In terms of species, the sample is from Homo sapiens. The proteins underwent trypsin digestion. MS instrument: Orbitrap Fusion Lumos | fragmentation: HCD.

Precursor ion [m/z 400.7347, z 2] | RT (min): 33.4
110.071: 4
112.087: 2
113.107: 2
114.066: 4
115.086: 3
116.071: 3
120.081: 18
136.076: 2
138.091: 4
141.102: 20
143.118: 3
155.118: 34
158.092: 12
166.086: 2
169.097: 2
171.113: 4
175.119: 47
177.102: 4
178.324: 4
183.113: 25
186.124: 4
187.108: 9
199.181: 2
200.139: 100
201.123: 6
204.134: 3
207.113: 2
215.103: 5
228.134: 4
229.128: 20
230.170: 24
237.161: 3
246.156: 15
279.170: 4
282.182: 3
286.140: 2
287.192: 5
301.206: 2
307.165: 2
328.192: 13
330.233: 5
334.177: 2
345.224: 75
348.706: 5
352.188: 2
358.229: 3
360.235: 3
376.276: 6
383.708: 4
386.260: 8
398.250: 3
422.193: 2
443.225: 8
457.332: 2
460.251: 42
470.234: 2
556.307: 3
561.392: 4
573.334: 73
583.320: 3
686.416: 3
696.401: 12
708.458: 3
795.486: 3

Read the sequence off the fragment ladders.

A neutral mass of 799.455 Da follows from the precursor at m/z 400.7347 with charge 2+.

Stepping through the y ions from the C-terminus, beginning from water plus a proton (19.018):
y1 175.119: +156.101 = R
y2 246.156: +71.037 = A
y3 345.224: +99.068 = V
y4 460.251: +115.027 = D
y5 573.334: +113.083 = L/I
y6 686.416: +113.082 = L/I
The whole peptide (MH+) lies 114.05 above the last y ion, matching N

The assignment is NILDVAR, and calculation gives its mass as 799.455 Da. Telling L from I takes more than these masses.

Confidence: fairly confident
Alternative assignments: NLLDVAR (doubtful)
Matched peaks (best match):
112.087,immonium R-17
143.118,int VA-28
158.092,y1-17
171.113,int VA
175.119,y1
187.108,int DV-28
200.139,a2
215.103,int DV
228.134,b2
229.128,y2-17
246.156,y2
286.140,int DVA
345.224,y3
443.225,y4-17
460.251,y4
556.307,y5-17
573.334,y5
686.416,y6